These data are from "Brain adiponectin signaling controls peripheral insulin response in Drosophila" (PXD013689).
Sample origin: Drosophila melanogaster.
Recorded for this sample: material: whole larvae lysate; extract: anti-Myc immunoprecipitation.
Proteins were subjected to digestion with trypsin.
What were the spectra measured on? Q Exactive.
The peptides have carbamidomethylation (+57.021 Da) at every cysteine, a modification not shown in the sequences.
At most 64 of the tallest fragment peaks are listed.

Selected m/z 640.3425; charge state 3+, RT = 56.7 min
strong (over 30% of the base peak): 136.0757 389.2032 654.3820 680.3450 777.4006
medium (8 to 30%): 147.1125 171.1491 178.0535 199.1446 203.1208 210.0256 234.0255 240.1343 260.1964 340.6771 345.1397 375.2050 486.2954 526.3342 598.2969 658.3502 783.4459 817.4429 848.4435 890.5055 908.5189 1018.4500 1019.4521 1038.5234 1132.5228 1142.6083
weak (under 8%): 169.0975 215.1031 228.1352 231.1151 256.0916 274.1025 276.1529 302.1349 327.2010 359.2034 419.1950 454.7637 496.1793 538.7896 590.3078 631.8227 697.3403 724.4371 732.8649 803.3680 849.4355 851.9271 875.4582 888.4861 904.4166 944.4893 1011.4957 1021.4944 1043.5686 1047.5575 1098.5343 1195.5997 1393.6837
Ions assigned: 359.2034 = y3, 680.3450 = y6, 340.6771 = y6^2, 777.4006 = y7, 389.2032 = y7^2, 848.4435 = y8, 1011.4957 = y9, 1098.5343 = y10, 1195.5997 = y11, 598.2969 = y11^2, 1393.6837 = y13, 697.3403 = y13^2, 732.8649 = y14^2, 199.1446 = b2, 327.2010 = b3, 526.3342 = b5, 724.4371 = b7, 908.5189 = b9, 454.7637 = b9^2, 1142.6083 = b11, 851.9271 = y16-H2O^2, 890.5055 = b9-H2O, 171.1491 = a2, 169.0975 = int. AP, 228.1352 = int. VQ, 419.1950 = int. PSYA, 136.0757 = imm(Y)
Call: VVQKAPTPSYAPPSHSPR 99%
Modified residues: none
Chemical formula: C86H135N25O25
Monoisotopic mass: 1918.0061 Da
Mass error: -0.2 ppm